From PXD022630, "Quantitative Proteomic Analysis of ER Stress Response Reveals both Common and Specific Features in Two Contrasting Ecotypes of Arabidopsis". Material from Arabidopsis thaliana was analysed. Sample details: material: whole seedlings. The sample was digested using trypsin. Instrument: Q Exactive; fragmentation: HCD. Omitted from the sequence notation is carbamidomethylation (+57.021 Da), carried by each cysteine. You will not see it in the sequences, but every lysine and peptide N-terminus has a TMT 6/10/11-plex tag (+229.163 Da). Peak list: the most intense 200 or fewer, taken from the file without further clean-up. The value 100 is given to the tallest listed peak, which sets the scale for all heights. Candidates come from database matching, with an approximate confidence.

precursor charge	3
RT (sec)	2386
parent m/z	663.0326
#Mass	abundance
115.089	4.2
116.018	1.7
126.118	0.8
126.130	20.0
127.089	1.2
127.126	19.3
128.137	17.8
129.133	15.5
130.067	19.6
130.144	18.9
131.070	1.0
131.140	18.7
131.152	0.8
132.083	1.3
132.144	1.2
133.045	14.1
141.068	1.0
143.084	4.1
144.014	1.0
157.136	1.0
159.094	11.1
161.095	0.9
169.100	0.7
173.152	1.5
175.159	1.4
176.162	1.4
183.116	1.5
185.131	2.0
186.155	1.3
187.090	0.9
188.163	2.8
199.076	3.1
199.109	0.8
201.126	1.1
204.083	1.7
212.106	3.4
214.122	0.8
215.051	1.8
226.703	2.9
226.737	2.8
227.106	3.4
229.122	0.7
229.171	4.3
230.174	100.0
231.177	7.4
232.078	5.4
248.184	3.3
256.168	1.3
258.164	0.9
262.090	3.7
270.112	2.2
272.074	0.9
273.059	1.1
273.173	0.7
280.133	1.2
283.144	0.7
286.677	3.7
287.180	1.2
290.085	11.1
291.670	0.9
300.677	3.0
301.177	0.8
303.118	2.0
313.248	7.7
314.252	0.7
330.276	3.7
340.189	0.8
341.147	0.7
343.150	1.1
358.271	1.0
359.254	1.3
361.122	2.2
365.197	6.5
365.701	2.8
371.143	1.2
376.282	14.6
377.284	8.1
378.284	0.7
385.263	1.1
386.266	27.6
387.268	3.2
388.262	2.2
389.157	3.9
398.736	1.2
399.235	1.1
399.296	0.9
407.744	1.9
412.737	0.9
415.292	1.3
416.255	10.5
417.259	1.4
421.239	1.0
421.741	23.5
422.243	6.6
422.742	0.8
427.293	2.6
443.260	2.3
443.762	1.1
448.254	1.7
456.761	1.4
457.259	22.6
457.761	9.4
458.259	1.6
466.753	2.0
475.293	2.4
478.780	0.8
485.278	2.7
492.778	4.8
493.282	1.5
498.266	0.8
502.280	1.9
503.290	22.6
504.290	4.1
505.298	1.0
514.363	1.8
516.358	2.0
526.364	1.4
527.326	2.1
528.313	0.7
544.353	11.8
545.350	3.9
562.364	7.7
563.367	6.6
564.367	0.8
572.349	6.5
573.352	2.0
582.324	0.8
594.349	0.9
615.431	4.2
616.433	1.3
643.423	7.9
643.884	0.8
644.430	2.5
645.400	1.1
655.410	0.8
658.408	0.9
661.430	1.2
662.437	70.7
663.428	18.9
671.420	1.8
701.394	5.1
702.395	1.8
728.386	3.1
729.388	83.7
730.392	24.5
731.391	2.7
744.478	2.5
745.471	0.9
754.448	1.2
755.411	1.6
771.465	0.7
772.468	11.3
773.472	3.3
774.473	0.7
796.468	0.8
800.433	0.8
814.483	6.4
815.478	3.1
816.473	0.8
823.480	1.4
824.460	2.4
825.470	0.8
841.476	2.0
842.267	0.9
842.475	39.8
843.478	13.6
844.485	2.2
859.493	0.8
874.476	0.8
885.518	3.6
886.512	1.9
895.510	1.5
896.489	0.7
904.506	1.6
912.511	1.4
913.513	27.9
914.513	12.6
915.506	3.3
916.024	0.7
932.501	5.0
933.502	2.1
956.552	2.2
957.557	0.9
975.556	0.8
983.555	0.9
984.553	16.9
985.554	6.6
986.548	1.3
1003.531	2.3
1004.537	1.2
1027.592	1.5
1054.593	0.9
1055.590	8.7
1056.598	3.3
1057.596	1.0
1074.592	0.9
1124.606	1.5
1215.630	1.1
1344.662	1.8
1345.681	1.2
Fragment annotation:
y1: 376.282
y2: 562.364
y3: 661.430
y4: 772.468
y5: 932.501
y5^2: 466.753
y6: 1003.531
b1: 416.255
b2: 503.290
b4: 729.388
b5: 842.475
b6: 913.513
b7: 984.553
b8: 1055.590
b9: 1215.630
y1-H2O: 358.271
y1-NH3: 359.254
y2-H2O: 544.353
y2-NH3^2: 273.173
y3-H2O: 643.423
y4-H2O: 754.448
b2-H2O: 485.278
b5-H2O: 824.460
b6-H2O: 895.510
a1: 388.262
a2: 475.293
a3: 572.349
a4: 701.394
a5: 814.483
a6: 885.518
a7: 956.552
a8: 1027.592
int. AA-CO: 115.089
int. AA: 143.084
int. LA-CO: 157.136
int. LA: 185.131
int. PE-CO: 199.109
int. AC-CO: 204.083
int. AAA: 214.122
int. PE: 227.106
int. AC: 232.078
int. LAA: 256.168
int. CE[Dehydrated]: 272.074
int. AAC: 303.118
int. PEL: 340.189
int. CE[Dehydrated]V: 371.143
immonium C(cam): 133.045
immonium W: 159.094
tag ion: 230.174
tag reporter: 126.118
tag reporter: 126.130
tag reporter: 127.126
tag reporter: 128.137
tag reporter: 129.133
tag reporter: 130.144
tag reporter: 131.140
tag reporter: 131.152
tag reporter 13C: 132.144
tag ion 13C: 231.177
y1 13C: 377.284
y1 13C2: 378.284
b1 13C: 417.259
b2 13C: 504.290
b2 13C2: 505.298
y2-H2O 13C: 545.350
a3 13C: 573.352
y3-H2O 13C: 644.430
a4 13C: 702.395
b4 13C: 730.392
b4 13C2: 731.391
y4 13C: 773.472
y4 13C2: 774.473
a5 13C: 815.478
a5 13C2: 816.473
b5-H2O 13C: 825.470
b5 13C: 843.478
b5 13C2: 844.485
a6 13C: 886.512
b6 13C: 914.513
b6 13C2: 915.506
y5 13C: 933.502
a7 13C: 957.557
b7 13C: 985.554
b7 13C2: 986.548
y6 13C: 1004.537
b8 13C: 1056.598
b8 13C2: 1057.596
Leading candidate: WSPELAAACE[Dehydrated]VWK, 70%
Observed mass: 1986.076 Da